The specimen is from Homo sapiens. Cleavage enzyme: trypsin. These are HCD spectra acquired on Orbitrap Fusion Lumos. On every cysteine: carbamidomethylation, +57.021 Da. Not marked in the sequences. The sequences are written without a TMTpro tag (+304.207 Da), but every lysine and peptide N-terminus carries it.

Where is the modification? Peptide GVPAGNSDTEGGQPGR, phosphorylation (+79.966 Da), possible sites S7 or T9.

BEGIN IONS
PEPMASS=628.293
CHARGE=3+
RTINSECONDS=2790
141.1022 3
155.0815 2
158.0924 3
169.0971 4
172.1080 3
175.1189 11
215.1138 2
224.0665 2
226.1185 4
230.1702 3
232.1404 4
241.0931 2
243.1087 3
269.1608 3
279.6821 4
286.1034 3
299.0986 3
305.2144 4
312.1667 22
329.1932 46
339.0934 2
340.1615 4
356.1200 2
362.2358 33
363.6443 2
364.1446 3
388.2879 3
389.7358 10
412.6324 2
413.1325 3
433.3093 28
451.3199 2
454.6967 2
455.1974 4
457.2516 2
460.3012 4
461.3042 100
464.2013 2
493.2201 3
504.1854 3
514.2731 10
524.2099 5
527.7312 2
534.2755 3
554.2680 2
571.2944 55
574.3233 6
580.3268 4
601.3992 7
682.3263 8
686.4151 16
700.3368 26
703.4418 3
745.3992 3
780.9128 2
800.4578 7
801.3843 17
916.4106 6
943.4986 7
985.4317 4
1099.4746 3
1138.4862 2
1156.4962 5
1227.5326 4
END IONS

The site of modification is S7; the peptide is GVPAGNS[Phospho]DTEGGQPGR. Supporting ion data: y8 at 801.3843 and y9 at 916.4106. Fit: S7, not T9.

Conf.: 99%
Interpreted peaks: 141.1022 internal PA-CO; 155.0815 internal PG; 158.0924 y1-NH3; 169.0971 internal PA; 175.1189 y1; 215.1138 y2-NH3; 226.1185 internal QP; 232.1404 y2; 243.1087 internal AGN; 305.2144 tag ion; 312.1667 y3-NH3; 329.1932 y3; 340.1615 internal PAGN; 362.2358 b1; 433.3093 a2; 457.2516 y4; 461.3042 b2; 493.2201 y10-H3PO4++; 514.2731 y5; 554.2680 y6-NH3; 571.2944 y6; 682.3263 y7-H2O; 686.4151 b5; 700.3368 y7; 800.4578 b6; 801.3843 y8; 916.4106 y9; 985.4317 y10-H3PO4; 1099.4746 y11-H3PO4; 1156.4962 y12-H3PO4; 1227.5326 y13-H3PO4